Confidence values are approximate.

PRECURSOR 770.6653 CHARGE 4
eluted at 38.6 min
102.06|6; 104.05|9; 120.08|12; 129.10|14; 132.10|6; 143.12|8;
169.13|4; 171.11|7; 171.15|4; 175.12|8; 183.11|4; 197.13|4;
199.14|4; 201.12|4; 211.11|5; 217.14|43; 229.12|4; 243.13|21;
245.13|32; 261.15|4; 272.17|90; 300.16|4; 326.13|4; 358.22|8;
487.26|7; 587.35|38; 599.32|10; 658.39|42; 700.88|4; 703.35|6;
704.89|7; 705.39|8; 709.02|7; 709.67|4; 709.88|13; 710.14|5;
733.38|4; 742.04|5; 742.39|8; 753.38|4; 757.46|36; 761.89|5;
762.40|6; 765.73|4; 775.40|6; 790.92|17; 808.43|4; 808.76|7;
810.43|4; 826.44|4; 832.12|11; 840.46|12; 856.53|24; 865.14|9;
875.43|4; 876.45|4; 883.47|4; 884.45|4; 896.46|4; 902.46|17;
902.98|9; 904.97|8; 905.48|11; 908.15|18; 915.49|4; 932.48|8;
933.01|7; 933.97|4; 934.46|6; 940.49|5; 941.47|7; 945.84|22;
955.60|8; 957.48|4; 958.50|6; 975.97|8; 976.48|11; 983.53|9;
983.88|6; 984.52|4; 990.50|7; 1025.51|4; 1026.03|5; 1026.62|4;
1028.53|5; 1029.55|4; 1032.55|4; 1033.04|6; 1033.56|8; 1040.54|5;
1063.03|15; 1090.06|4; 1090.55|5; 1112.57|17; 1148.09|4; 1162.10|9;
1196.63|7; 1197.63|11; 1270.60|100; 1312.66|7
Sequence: MLIEVAKTQEKEVGDGTTTAVVVAGELLR plus a sodium ion in place of a proton (+21.982 Da), site not determined
Estimated confidence: 90%
Neutral mass: 3078.632 Da
Peak labels:
175.12,y1
587.35,y5
658.39,y6
757.46,y7
856.53,y8
955.60,y9
790.92,y16(2+)
840.46,y17(2+)
904.97,y18(2+)
1148.09,y22(2+)
765.73,y22(3+)
808.43,y23(3+)
832.12,y24(3+)
865.14,y25(3+)
908.15,y26(3+)
945.84,y27(3+)
245.13,b2
358.22,b3
487.26,b4
700.88,b12(2+)
1063.03,b20(2+)
709.02,b20(3+)
1112.57,b21(2+)
742.04,b21(3+)
1162.10,b22(2+)
896.46,y18-17(2+)
217.14,a2
143.12,VA-28 internal
171.11,VA internal
171.15,VV-28 internal
199.14,VV internal
201.12,EV-28 internal
211.11,EV-18 internal
229.12,EV internal
243.13,IE internal
300.16,EVA internal
102.06,imm E
104.05,imm M
808.76,y23(3+) 13C
905.48,y18(2+) 13C

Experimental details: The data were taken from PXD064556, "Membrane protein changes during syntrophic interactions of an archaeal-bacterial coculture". The study's record names Nitratidesulfovibrio vulgaris str. Hildenborough and Methanococcus maripaludis S2. Conditions of this sample: treatment: monoculture; material: whole cells; medium: CCMA medium, anaerobic, 37 °C; time: stationary phase. Protein cleavage by trypsin. Tandem mass spectra were obtained on Orbitrap Exploris 480 by means of HCD fragmentation.